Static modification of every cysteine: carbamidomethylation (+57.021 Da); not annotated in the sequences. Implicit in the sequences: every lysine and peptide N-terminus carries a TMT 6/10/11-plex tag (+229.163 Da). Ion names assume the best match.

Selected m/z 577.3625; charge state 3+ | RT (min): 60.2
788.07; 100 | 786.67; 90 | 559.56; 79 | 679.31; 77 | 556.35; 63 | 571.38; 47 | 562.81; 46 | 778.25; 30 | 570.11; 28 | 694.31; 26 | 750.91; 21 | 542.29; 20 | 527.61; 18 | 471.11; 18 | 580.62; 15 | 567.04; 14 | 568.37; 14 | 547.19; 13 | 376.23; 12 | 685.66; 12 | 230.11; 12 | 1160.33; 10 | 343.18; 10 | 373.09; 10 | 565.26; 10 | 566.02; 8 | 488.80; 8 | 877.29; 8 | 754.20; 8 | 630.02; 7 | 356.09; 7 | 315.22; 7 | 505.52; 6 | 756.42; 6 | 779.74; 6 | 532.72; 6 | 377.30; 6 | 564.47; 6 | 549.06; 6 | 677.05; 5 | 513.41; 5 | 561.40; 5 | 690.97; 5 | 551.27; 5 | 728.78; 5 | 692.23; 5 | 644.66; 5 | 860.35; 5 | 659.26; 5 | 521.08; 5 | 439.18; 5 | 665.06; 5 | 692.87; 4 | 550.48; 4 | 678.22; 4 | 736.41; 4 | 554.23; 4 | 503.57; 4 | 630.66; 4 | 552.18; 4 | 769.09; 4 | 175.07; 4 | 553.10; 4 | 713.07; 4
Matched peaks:
y1 175.07
a1 315.22
b1 343.18
y3-NH3 356.09
y3 373.09
y5 2+ 439.18
b2 471.11
y6 2+ 488.80
a3 542.29
b3 570.11
p-H2O 3+ 571.38
y8 2+ 580.62
b8 2+ 679.31
y10-H2O 2+ or y10-NH3 2+ 685.66
y10 2+ 694.31
b5 754.20
b10 2+ 778.25
y5 877.29
y8 1160.33
Assignment: LQVPSVFKPTR (prob. 99%)
Molecular formula: C75[13C]8H138N18[15N]2O19
Mass error: +0.0 ppm
Share of listed intensity explained: 35%
Cleavages seen: 7 of 10
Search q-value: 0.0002
Source protein: Sodium-driven chloride bicarbonate exchanger (Slc4a10, Q5DTL9)
Location: 786-796
Protein's organism: Mus musculus
Measured neutral mass: 1729.066 Da
Residues whose order the peaks leave open: P4-S5, F7-K8, P9-T10

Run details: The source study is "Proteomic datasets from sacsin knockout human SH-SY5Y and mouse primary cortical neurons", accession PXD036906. The sample under study is from Mus musculus. For digestion, trypsin was used. Fragmentation by CID. Fragments were measured at unit resolution, so match them within 0.5 m/z.